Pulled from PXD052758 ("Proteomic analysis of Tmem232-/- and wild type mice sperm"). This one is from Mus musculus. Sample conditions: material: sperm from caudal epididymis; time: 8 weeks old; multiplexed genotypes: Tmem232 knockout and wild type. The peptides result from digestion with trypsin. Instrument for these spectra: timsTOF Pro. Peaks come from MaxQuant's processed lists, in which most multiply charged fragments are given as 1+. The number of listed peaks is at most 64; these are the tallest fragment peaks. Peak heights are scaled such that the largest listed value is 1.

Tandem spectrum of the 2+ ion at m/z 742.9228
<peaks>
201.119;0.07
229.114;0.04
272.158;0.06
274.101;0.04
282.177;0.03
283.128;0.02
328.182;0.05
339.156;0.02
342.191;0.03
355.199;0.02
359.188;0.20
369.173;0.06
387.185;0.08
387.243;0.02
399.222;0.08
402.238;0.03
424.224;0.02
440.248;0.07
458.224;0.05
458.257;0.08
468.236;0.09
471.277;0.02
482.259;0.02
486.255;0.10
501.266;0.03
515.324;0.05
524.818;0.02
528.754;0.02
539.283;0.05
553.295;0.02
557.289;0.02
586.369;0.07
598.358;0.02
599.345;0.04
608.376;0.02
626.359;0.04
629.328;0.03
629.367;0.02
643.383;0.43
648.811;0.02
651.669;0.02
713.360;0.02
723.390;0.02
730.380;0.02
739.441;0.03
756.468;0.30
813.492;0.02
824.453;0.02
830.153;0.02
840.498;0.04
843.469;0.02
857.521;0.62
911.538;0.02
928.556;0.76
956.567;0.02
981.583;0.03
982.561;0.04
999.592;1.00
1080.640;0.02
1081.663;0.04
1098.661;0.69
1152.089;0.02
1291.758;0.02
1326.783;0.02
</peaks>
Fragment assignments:
- y3, 402.238
- y4, 515.324
- y5, 586.369
- y6, 643.383
- y7, 756.468
- y8, 857.521
- y9, 928.556
- y10, 999.592
- y11, 1098.661
- y13, 1326.783
- b3, 274.101
- b4, 387.185
- b5, 486.255
- b6, 557.289
- y6-NH3, 626.359
- y7-NH3, 739.441
- y8-NH3, 840.498
- y9-NH3, 911.538
- y10-H2O, 981.583
- y10-NH3, 982.561
- y11-H2O, 1080.640
- b4-H2O, 369.173
- b5-H2O, 468.236
- b6-H2O, 539.283
- b9-H2O, 824.453
- a4, 359.188
- a5, 458.257
- int TLG, 272.158
- int N(+0.98)LV, 328.182
- int AN(+0.98)LV, 399.222
Top candidate: SAN(+0.98)LVAATLGAILNR - 0.98
Mods: deamidation on N3; Formula: C64H113N19O21; Share of listed intensity explained: 85%; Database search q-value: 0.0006; Source protein: Hexokinase-1 (Hk1, P17710); Residues: 438-452; Organism: Mus musculus; Order not fixed by the main ion series: S1-A2, L13-R15